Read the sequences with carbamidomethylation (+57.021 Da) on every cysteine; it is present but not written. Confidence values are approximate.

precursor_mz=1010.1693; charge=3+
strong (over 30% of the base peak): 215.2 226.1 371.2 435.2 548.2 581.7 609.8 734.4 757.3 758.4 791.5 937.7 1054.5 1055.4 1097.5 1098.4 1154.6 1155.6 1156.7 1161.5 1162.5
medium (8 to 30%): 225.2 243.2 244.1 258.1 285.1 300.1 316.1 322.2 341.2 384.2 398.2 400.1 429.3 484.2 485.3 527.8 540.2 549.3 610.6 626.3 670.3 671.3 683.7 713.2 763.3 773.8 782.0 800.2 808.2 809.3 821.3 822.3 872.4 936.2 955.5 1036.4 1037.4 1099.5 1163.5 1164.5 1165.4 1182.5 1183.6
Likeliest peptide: ELGEELHFVQNSTGGVLGPQDSWLLM[+15.9949]R
Chance of being right: 99%
Modifications: oxidation on M26
Monoisotopic mass: 3027.4760 Da
Mass error: +3.3 ppm
Matched intensity: 28%
Backbone bonds with an ion: 14 of 26
Protein: Cystathionine gamma-lyase (mccB, O05394)
Ion assignments: a2 at 215.2, b2 at 243.2, b3 at 300.1, y2 at 322.2, b4 at 429.3, y3 at 435.2, b9^2 at 527.8, b5-18 at 540.2, y4 at 548.2, y10^2 at 609.8, y5 at 734.4, b7 at 808.2, b7+i at 809.3, y6 at 821.3, b8 at 955.5, b9-18 at 1036.4, y19^2 or b9-17 at 1037.4, b9 at 1054.5, y9 at 1161.5, b10 at 1182.5

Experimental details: The sample was sourced from Bacillus subtilis subsp. subtilis NCIB 3610 = ATCC 6051 = DSM 10. Sample details: strain: NCIB 3610; material: pellicle biofilm cells; time: 28 h. Enzyme used for proteolysis: trypsin. Fragmented by HCD. Fragment masses are of low resolution, good to about 0.5 m/z.